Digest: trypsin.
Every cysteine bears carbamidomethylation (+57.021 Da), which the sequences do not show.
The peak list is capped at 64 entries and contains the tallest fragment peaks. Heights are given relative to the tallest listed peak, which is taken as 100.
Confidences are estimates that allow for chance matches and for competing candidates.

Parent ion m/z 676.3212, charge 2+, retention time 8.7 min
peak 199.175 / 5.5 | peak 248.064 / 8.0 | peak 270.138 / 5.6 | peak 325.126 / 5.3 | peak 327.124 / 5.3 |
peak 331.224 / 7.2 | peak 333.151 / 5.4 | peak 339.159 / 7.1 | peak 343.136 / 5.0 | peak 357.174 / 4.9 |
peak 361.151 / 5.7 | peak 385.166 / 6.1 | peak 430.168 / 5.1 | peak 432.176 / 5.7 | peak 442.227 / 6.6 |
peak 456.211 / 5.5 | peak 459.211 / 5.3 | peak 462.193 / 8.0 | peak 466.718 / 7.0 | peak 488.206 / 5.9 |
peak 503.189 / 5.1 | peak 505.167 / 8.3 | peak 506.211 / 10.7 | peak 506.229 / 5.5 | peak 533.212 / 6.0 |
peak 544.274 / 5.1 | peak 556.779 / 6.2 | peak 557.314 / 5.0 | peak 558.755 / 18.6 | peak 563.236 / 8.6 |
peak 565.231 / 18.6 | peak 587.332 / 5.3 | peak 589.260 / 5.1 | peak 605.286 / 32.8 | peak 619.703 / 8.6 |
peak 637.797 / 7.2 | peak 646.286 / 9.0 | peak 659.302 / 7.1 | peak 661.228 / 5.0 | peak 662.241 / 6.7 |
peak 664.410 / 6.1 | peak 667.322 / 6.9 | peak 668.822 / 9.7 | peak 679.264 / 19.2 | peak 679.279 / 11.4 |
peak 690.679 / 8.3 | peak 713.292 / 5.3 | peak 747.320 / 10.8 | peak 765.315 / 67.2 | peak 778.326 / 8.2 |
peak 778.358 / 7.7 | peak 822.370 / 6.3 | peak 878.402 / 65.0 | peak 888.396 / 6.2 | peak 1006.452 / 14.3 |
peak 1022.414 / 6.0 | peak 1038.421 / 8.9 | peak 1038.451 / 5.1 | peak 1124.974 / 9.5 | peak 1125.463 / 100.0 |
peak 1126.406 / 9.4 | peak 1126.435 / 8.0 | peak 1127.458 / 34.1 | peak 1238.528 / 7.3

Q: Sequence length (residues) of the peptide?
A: Its length is 11 residues.

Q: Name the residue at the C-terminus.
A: The residue is arginine (R).

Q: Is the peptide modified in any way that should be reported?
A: No, there is none to report.

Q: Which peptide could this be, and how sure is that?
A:
- IISCLCVSEDR, probability 99%

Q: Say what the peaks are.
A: 361.15: int(ISC), 488.21: y4-H2O, 506.23: y4, 563.24: y9^2, 605.29: y5, 667.32: prec-H2O^2, 747.32: y6-H2O, 765.32: y6, 878.40: y7, 1038.42: y8, 1125.46: y9, 1238.53: y10

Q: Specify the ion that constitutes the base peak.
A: It is y9 at m/z 1125.463: the last 9 residues (SCLCVSEDR), charge 1+.

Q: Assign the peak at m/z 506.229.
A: The peak at m/z 506.229 is assigned to y4, which represents the last 4 residues (SEDR), charge 1+.

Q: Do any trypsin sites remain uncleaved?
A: None were missed.